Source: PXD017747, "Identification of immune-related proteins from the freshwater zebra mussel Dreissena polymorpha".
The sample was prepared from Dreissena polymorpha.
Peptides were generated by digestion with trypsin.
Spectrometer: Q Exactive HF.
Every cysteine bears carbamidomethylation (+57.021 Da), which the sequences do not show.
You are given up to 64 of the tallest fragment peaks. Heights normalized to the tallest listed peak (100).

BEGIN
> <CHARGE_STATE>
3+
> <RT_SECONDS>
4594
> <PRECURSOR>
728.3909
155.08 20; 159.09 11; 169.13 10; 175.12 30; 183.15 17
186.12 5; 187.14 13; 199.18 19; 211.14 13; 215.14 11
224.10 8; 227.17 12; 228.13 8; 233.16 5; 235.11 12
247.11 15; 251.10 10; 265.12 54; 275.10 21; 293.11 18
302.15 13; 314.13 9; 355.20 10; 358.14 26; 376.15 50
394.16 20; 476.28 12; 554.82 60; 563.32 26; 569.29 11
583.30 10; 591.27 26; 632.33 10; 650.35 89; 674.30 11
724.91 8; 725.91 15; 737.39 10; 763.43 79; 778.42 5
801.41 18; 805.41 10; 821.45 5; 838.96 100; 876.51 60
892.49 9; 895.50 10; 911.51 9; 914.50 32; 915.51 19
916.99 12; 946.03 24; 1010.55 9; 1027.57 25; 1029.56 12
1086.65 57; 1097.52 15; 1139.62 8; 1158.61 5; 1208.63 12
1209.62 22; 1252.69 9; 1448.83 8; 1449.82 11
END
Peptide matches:
#1 EYTLPEKVDPLLLSSTLSR + a sodium ion in place of a proton (+21.982 Da) (site open) (90%)
Protein: SHSP domain-containing protein (DPMN_013538, A0A9D4S2L9); Protein positions: 128-146; Protein's organism: Dreissena polymorpha; Neutral mass: 2182.151 Da
Fragment annotation: y1 = 175.12 | int. LP-28 = 183.15 | int. TL-28 = 187.14 | int. LL-28 = 199.18 | int. LP = 211.14 | int. TL = 215.14 | int. LL = 227.17 | a2 = 265.12 | b2-18 = 275.10 | b2 = 293.11 | int. PEK = 355.20 | b3-18 = 376.15 | b3 = 394.16 | y4 = 476.28 | y5 = 563.32 | int. PEKVD[+21.9819] = 591.27 | y6-18 = 632.33 | y6 = 650.35 | y13(2+) = 725.91 | y7 = 763.43 | y15(2+) = 838.96 | y8 = 876.51 | y16(2+) = 895.50 | y17(2+) = 946.03 | y18(2+) = 1027.57 | y10 = 1086.65 | b9 = 1097.52